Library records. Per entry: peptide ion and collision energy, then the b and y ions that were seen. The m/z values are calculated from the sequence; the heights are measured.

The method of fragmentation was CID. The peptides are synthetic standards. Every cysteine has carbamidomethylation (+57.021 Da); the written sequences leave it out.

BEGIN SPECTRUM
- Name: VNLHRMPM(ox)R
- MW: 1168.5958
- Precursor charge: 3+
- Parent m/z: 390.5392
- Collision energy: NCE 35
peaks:
175.119;7.5 [y1]
210.107;0.5 [y3(2+)]
214.119;23.6 [b2]
275.627;1.0 [y4(2+)]
310.685;7.2 [b5(2+)]
322.154;4.9 [y2]
327.203;5.9 [b3]
353.678;28.0 [y5(2+)]
376.205;10.6 [b6(2+)]
419.207;11.2 [y3]
422.207;75.0 [y6(2+)]
424.732;1.0 [b7(2+)]
464.262;5.9 [b4]
478.749;100.0 [y7(2+)]
498.249;2.7 [b8(2+)]
535.771;70.8 [y8(2+)]
550.248;2.8 [y4]
620.363;1.1 [b5]
706.349;0.2 [y5]
751.403;0.2 [b6]
END SPECTRUM

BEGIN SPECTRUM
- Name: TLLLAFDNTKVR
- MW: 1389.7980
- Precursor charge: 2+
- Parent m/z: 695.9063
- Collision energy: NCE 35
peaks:
215.139;12.1 [b2]
274.187;5.9 [y2]
328.223;26.2 [b3]
402.282;6.2 [y3]
440.238;8.1 [y7(2+)]
441.307;9.8 [b4]
475.756;12.0 [y8(2+)]
503.330;7.5 [y4]
512.344;12.7 [b5]
532.298;39.6 [y9(2+)]
559.316;1.7 [b10(2+)]
588.840;78.5 [y10(2+)]
617.373;76.8 [y5]
645.382;10.1 [y11(2+)]
659.413;10.3 [b6]
732.400;34.8 [y6]
774.440;7.0 [b7]
879.468;79.0 [y7]
888.483;3.9 [b8]
950.505;100.0 [y8]
989.530;4.4 [b9]
1063.589;32.8 [y9]
1117.625;2.7 [b10]
1176.674;12.6 [y10]
1216.694;10.8 [b11]
END SPECTRUM

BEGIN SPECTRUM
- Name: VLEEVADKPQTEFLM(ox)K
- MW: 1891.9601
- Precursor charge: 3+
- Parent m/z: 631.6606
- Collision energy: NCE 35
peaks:
213.160;6.5 [b2]
294.148;0.4 [y2]
342.175;3.4 [y5(2+)]
342.202;3.4 [b3]
407.232;0.5 [y3]
471.245;7.3 [b4]
491.266;0.1 [b9(2+)]
505.255;3.2 [y8(2+)]
554.301;2.0 [y4]
555.295;4.9 [b10(2+)]
569.302;8.6 [y9(2+)]
570.313;12.7 [b5]
605.819;0.3 [b11(2+)]
626.816;0.1 [y10(2+)]
641.350;2.0 [b6]
662.334;34.0 [y11(2+)]
670.341;0.6 [b12(2+)]
683.343;0.9 [y5]
711.869;16.4 [y12(2+)]
756.377;1.6 [b7]
776.390;33.7 [y13(2+)]
784.391;2.2 [y6]
800.417;0.2 [b14(2+)]
840.911;100.0 [y14(2+)]
873.935;0.2 [b15(2+)]
884.472;1.4 [b8]
897.453;6.0 [y15(2+)]
912.450;0.3 [y7]
981.525;0.1 [b9]
1009.502;4.6 [y8]
1109.584;0.2 [b10]
1137.597;0.3 [y9]
1210.631;0.1 [b11]
1252.624;0.1 [y10]
1323.661;0.1 [y11]
1339.674;0.1 [b12]
END SPECTRUM

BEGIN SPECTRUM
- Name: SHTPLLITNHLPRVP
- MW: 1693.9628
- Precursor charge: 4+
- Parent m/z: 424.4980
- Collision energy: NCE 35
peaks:
186.124;0.6 [y3(2+)]
212.103;0.3 [b4(2+)]
215.139;5.1 [y2]
225.098;2.0 [b2]
234.650;0.9 [y4(2+)]
240.150;2.0 [y6(3+)]
268.645;6.9 [b5(2+)]
278.164;1.1 [y7(3+)]
291.192;1.1 [y5(2+)]
311.847;4.4 [y8(3+)]
325.187;57.5 [b6(2+)]
326.146;4.6 [b3]
349.542;58.4 [y9(3+)]
359.722;6.0 [y6(2+)]
371.240;2.5 [y3]
372.205;3.6 [b10(3+)]
381.729;39.3 [b7(2+)]
387.236;45.5 [y10(3+)]
424.931;1.7 [y11(3+)]
432.253;4.6 [b8(2+)]
442.251;2.7 [b12(3+)]
457.282;0.4 [y12(3+)]
467.267;98.0 [y8(2+)]
468.293;13.0 [y4]
489.274;0.1 [b9(2+)]
490.965;1.7 [y13(3+)]
494.284;2.5 [b13(3+)]
523.809;100.0 [y9(2+)]
536.283;39.1 [b5]
536.651;39.1 [y14(3+)]
557.804;5.5 [b10(2+)]
580.351;38.0 [y10(2+)]
581.377;21.6 [y5]
614.346;1.2 [b11(2+)]
649.367;19.1 [b6]
685.419;0.6 [y12(2+)]
718.436;0.7 [y6]
740.923;0.2 [b13(2+)]
762.451;0.3 [b7]
790.457;0.1 [b14(2+)]
804.473;0.4 [y14(2+)]
END SPECTRUM

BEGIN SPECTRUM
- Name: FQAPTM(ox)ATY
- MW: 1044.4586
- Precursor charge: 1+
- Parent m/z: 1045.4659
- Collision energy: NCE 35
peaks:
347.171;0.7 [b3]
354.166;0.1 [y3]
444.224;0.3 [b4]
501.201;2.6 [y4]
545.272;1.4 [b5]
602.249;1.4 [y5]
692.307;10.6 [b6]
699.302;100.0 [y6]
763.344;21.9 [b7]
770.339;70.9 [y7]
864.392;34.2 [b8]
898.398;0.8 [y8]
END SPECTRUM

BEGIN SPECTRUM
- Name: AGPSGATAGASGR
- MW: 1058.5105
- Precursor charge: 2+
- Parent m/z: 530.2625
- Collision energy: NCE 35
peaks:
175.119;1.3 [y1]
226.119;0.4 [b3]
232.140;1.8 [y2]
313.151;7.3 [b4]
319.172;3.1 [y3]
370.172;4.5 [b5]
374.191;0.5 [y9(2+)]
390.210;2.1 [y4]
441.209;12.2 [b6]
447.231;13.1 [y5]
466.233;100.0 [y11(2+)]
494.744;12.7 [y12(2+)]
518.268;15.9 [y6]
542.257;1.9 [b7]
613.294;4.7 [b8]
619.316;25.0 [y7]
670.315;1.0 [b9]
690.353;9.8 [y8]
741.353;1.8 [b10]
747.374;25.2 [y9]
828.385;1.2 [b11]
834.406;3.8 [y10]
885.406;1.0 [b12]
931.459;1.2 [y11]
988.481;0.1 [y12]
END SPECTRUM

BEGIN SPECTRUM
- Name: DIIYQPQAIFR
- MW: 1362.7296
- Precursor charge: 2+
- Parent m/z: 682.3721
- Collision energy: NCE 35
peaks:
229.118;13.1 [b2]
317.687;0.1 [y5(2+)]
322.187;10.9 [y2]
342.202;31.6 [b3]
366.214;0.4 [y6(2+)]
430.243;2.9 [y7(2+)]
435.271;7.2 [y3]
505.266;23.5 [b4]
506.309;8.1 [y4]
511.775;6.0 [y8(2+)]
568.317;43.1 [y9(2+)]
624.859;1.3 [y10(2+)]
633.324;30.1 [b5]
634.367;9.2 [y5]
730.377;1.5 [b6]
731.420;100.0 [y6]
858.436;2.1 [b7]
859.478;34.1 [y7]
929.473;4.5 [b8]
1022.542;41.0 [y8]
1042.557;9.3 [b9]
1135.626;4.7 [y9]
1189.625;2.6 [b10]
END SPECTRUM

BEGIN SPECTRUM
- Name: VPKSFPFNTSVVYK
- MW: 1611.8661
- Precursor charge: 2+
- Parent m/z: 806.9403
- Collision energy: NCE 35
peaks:
310.176;10.3 [y2]
325.223;9.5 [b3]
402.226;1.2 [b7(2+)]
409.245;6.4 [y3]
412.255;5.9 [b4]
459.248;0.6 [b8(2+)]
479.256;1.3 [y8(2+)]
508.313;2.6 [y4]
509.771;0.7 [b9(2+)]
527.782;1.7 [y9(2+)]
553.287;0.9 [b10(2+)]
559.324;30.0 [b5]
595.345;4.2 [y5]
601.316;1.3 [y10(2+)]
602.822;1.2 [b11(2+)]
652.356;0.4 [b12(2+)]
656.377;3.2 [b6]
696.393;4.3 [y6]
708.880;88.8 [y12(2+)]
757.406;77.2 [y13(2+)]
810.436;0.6 [y7]
917.488;2.6 [b8]
957.504;4.7 [y8]
1018.536;1.2 [b9]
1054.557;100.0 [y9]
1105.568;2.0 [b10]
1201.625;28.4 [y10]
1204.636;10.1 [b11]
1288.657;40.1 [y11]
1303.704;16.7 [b12]
1416.752;8.1 [y12]
1466.768;5.0 [b13]
1513.805;0.3 [y13]
END SPECTRUM

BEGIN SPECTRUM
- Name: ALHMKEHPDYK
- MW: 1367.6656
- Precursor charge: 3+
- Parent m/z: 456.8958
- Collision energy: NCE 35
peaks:
147.113;1.4 [y1]
185.128;1.2 [b2]
213.105;1.0 [y3(2+)]
227.118;0.3 [b4(2+)]
261.632;2.2 [y4(2+)]
291.165;0.1 [b5(2+)]
310.176;35.4 [y2]
322.187;3.8 [b3]
330.161;0.6 [y5(2+)]
394.682;0.9 [y6(2+)]
424.216;8.2 [b7(2+)]
425.203;1.6 [y3]
458.730;0.1 [y7(2+)]
522.256;6.0 [y4]
524.250;8.4 [y8(2+)]
530.256;100.0 [b9(2+)]
581.323;0.7 [b5]
592.779;14.0 [y9(2+)]
611.787;7.4 [b10(2+)]
649.322;0.5 [y10(2+)]
659.315;1.3 [y5]
710.365;0.3 [b6]
788.357;0.4 [y6]
847.424;1.0 [b7]
916.452;0.5 [y7]
1047.493;0.2 [y8]
1059.504;0.1 [b9]
END SPECTRUM

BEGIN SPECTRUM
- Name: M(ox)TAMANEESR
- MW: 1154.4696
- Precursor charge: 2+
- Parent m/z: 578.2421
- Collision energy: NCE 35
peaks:
175.119;7.4 [y1]
249.090;32.1 [b2]
262.151;28.9 [y2]
320.127;46.5 [b3]
353.162;1.6 [y6(2+)]
391.194;13.0 [y3]
418.682;1.1 [y7(2+)]
451.168;21.2 [b4]
454.201;19.0 [y8(2+)]
520.236;27.0 [y4]
522.205;25.2 [b5]
634.279;47.3 [y5]
636.248;5.9 [b6]
705.316;100.0 [y6]
765.291;7.8 [b7]
836.357;87.5 [y7]
894.333;12.6 [b8]
907.394;35.0 [y8]
981.365;9.5 [b9]
1008.441;6.7 [y9]
END SPECTRUM

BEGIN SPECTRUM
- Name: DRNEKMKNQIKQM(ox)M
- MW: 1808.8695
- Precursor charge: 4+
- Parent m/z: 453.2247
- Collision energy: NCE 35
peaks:
150.058;11.5 [y1]
193.593;0.3 [b3(2+)]
215.110;1.1 [b5(3+)]
258.114;1.9 [b4(2+)]
258.790;2.5 [b6(3+)]
272.135;2.7 [b2]
277.127;1.0 [y4(2+)]
297.094;6.4 [y2]
301.489;0.3 [b7(3+)]
322.162;4.0 [b5(2+)]
333.669;11.8 [y5(2+)]
339.503;4.9 [b8(3+)]
346.181;1.5 [y8(3+)]
382.189;3.7 [b9(3+)]
386.178;8.5 [b3]
389.861;2.3 [y9(3+)]
419.884;8.1 [b10(3+)]
432.559;100.0 [y10(3+)]
454.720;0.2 [y7(2+)]
462.582;8.3 [b11(3+)]
475.573;4.4 [y11(3+)]
505.268;42.1 [b12(3+)]
508.751;17.2 [b8(2+)]
513.588;6.0 [y12(3+)]
515.221;22.0 [b4]
518.768;11.8 [y8(2+)]
553.247;50.7 [y4]
554.280;84.5 [b13(3+)]
565.621;5.8 [y13(3+)]
572.780;20.8 [b9(2+)]
584.288;33.7 [y9(2+)]
629.322;15.5 [b10(2+)]
643.316;5.5 [b5]
648.335;3.4 [y10(2+)]
666.331;11.5 [y5]
693.370;12.3 [b11(2+)]
712.857;0.3 [y11(2+)]
757.399;3.8 [b12(2+)]
774.356;3.2 [b6]
794.390;0.5 [y6]
902.451;0.2 [b7]
908.433;0.6 [y7]
1036.528;0.1 [y8]
END SPECTRUM

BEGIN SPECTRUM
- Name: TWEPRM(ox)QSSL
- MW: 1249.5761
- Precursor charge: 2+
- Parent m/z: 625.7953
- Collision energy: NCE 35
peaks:
219.134;2.5 [y2]
288.134;49.3 [b2]
306.166;1.6 [y3]
369.184;0.5 [y6(2+)]
409.187;1.2 [b6(2+)]
417.177;30.7 [b3]
434.225;1.4 [y4]
473.216;5.0 [b7(2+)]
482.232;12.9 [y8(2+)]
514.230;2.1 [b4]
516.732;19.7 [b8(2+)]
560.248;35.0 [b9(2+)]
575.271;6.5 [y9(2+)]
581.260;4.9 [y5]
670.331;2.1 [b5]
737.361;1.6 [y6]
817.366;4.2 [b6]
834.414;100.0 [y7]
945.425;8.7 [b7]
963.456;68.4 [y8]
1032.457;7.0 [b8]
1119.489;0.7 [b9]
1149.536;0.1 [y9]
END SPECTRUM